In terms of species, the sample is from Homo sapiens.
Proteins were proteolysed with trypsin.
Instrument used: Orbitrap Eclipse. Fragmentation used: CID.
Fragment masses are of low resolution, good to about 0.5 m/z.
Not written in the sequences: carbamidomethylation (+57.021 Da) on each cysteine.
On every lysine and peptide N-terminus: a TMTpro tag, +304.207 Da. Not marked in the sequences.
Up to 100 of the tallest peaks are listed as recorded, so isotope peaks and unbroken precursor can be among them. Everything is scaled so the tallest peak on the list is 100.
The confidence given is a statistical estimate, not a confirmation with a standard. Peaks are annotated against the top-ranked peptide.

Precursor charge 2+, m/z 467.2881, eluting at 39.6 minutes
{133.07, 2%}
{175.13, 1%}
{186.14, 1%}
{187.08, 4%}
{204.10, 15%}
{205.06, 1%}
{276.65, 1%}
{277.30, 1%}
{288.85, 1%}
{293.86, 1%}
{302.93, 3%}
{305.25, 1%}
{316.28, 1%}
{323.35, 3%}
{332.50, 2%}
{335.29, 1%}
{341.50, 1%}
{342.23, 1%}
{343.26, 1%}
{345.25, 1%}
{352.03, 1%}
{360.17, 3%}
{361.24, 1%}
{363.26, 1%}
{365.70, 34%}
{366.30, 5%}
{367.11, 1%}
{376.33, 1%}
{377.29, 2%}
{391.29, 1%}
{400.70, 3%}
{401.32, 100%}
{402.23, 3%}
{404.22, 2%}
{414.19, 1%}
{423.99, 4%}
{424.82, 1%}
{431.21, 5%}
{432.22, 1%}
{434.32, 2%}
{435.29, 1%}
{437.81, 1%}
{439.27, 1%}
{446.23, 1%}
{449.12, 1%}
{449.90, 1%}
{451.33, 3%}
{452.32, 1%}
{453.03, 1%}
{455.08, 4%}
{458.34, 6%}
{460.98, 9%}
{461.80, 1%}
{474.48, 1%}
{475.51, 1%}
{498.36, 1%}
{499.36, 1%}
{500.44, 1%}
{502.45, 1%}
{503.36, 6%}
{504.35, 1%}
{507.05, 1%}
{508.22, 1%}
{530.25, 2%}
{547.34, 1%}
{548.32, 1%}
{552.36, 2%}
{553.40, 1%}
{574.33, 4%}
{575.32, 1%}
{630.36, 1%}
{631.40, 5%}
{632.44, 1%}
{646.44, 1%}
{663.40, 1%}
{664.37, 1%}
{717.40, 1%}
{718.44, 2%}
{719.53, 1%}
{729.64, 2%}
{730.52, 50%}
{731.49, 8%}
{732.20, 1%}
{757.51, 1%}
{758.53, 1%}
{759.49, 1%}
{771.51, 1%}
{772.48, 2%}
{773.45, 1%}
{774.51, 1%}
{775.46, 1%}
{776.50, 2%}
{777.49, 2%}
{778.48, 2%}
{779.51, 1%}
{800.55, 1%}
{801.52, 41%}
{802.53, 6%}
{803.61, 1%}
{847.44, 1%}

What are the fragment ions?
204.10 y2; 360.17 y4; 431.21 y5; 503.36 b2; 574.33 b3; 631.40 b4; 730.52 b5; 801.52 b6; 187.08 y2-NH3; 458.34 prec-H2O++; 361.24 y4 M+1; 432.22 y5 M+1; 504.35 b2 M+1; 575.32 b3 M+1; 632.44 b4 M+1; 731.49 b5 M+1; 802.53 b6 M+1

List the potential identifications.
{"VVAGVAN": "secure"}

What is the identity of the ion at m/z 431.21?
Peak m/z 431.21 -> y5: the last 5 residues (AGVAN), charge 1+.

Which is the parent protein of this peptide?
Hemoglobin subunit delta (HBD, P02042), residues 134 to 140 (not unique: other genes encoding it, 2).

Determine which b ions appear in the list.
b2, b3, b4, b5 and b6.